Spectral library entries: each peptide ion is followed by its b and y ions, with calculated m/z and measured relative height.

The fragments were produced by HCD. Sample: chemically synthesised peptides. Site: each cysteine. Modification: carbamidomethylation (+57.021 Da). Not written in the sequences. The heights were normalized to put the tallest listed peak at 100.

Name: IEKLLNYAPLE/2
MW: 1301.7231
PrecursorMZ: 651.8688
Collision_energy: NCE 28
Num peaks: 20
148.060 12 y1
243.134 5 b2
261.145 9 y2
358.197 100 y3
371.229 3 b3
429.234 17 y4
437.755 4 b7^2
473.274 4 b8^2
484.313 6 b4
521.800 3 b9^2
592.298 2 y5
597.397 8 b5
706.341 2 y6
711.440 4 b6
874.503 9 b7
945.540 46 b8
1042.593 2 b9
1060.604 8 y9
1155.677 6 b10
1189.646 2 y10

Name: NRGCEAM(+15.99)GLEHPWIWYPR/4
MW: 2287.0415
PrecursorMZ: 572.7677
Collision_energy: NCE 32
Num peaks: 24
175.119 30 y1
271.151 10 b2
272.172 28 y2
309.127 7 b5^2
328.173 4 b3
344.645 18 b6^2
435.235 33 y3
488.203 36 b4
509.269 44 y7^2
534.263 7 y12^3
577.798 22 y8^2
617.246 87 b5
621.314 65 y4
642.320 6 y9^2
688.283 57 b6
698.862 10 y10^2
727.372 100 y11^2
734.398 46 y5
777.832 4 b13^2
800.890 46 y12^2
836.409 11 y13^2
920.478 15 y6
1017.531 91 y7
1154.589 8 y8

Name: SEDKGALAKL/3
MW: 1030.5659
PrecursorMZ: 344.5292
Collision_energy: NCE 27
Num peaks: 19
132.102 44 y1
217.082 47 b2
222.663 11 y4^2
230.606 1 b4^2
260.197 100 y2
294.635 2 b6^2
331.234 97 y3
332.109 7 b3
350.739 30 y7^2
408.253 58 y8^2
444.318 40 y4
472.774 15 y9^2
515.355 13 y5
517.225 16 b5
572.377 73 y6
588.262 39 b6
700.472 7 y7
701.346 4 b7
772.384 2 b8

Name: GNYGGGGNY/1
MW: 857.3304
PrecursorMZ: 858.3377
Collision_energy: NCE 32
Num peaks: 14
172.072 97 b2
182.081 17 y1
296.124 58 y2
335.135 67 b3
353.146 14 y3
392.156 56 b4
410.167 17 y4
449.178 50 b5
467.188 31 y5
506.199 100 b6
524.210 62 y6
563.221 23 b7
677.264 19 b8
687.273 52 y7